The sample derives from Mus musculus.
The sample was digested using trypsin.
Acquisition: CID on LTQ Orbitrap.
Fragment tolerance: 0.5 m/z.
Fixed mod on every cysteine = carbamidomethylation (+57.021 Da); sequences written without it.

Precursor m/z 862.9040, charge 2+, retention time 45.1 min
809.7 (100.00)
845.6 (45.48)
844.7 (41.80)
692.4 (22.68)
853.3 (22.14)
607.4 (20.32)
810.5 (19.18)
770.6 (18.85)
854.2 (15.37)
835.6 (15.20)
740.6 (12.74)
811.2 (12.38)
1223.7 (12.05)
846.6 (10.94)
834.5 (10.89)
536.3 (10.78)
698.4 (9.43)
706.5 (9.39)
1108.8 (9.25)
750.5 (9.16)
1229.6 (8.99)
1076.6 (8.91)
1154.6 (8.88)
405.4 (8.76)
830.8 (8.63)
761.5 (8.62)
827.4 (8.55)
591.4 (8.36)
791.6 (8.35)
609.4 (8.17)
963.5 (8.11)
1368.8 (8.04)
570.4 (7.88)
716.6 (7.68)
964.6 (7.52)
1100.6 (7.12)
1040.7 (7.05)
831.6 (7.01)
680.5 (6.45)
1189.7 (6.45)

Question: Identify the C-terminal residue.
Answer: R, that is, arginine.

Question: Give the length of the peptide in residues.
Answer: The peptide is 16 residues long.

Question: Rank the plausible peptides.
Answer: {"ANTGSAM(+15.99)LEQVAMTER": "very high, 99%"}

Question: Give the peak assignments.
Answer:
| m/z | ion |
|---|---|
| 405.4 | y(3) +TER |
| 536.3 | y(4) +M |
| 607.4 | y(5) +A |
| 706.5 | y(6) +V |
| 834.5 | y(7) +Q |
| 963.5 | y(8) +E |
| 1076.6 | y(9) +L |
| 1223.7 | y(10) +M(+15.99) |
| 770.6 | y(14)++ |
| 827.4 | y(15)++ +N |
| 1189.7 | b(12) |
| 761.5 | y(14)-H2O++ |
| 1100.6 | b(11)-H2O |